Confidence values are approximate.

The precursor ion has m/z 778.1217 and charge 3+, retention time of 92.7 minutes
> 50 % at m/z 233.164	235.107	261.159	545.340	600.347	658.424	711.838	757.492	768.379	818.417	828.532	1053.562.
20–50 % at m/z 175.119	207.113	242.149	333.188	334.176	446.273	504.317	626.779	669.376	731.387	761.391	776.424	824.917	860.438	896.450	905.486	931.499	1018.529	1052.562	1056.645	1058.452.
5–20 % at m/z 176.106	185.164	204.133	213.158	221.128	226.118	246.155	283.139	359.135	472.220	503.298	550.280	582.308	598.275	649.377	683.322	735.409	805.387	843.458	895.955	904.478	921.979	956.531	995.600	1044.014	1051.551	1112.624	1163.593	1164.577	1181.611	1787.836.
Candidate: VLLKDALLEPGAGVLSIYYLGK (fairly confident)
Chemical formula: C111H182N24O30 | Calculated mass: 2331.3454 Da | Share of listed intensity explained: 8% | Taxon: Homo sapiens | Order not shown by the fragments: V1-L2, L3-E9, P10-A12, G13-V14, S16-L20, G21-K22
Ions assigned: y(2) = 204.133; y(7) = 843.458; y(8) = 956.531; y(10) = 1112.624; y(13)^2 = 669.376; b(2) = 213.158; b(9) = 995.600; y(18)-NH3^2 = 931.499; a(2) = 185.164
Probably co-isolated: SFVPNM(ox)IGGASQADLAVLVISAR (3+), giving y(1) = 175.119; b(2) = 235.107; y(2) = 246.155; y(3) = 333.188; b(3) = 334.176; y(5) = 545.340; y(6) = 658.424; y(7) = 757.492; b(7) = 805.387

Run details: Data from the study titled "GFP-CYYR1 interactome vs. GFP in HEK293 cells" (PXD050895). Sample species: Homo sapiens. Sample conditions: strain: HEK293; material: cell lysate; extract: GFP-Trap affinity pull-down. The proteins had been digested by trypsin. These are HCD spectra acquired on Q Exactive HF-X.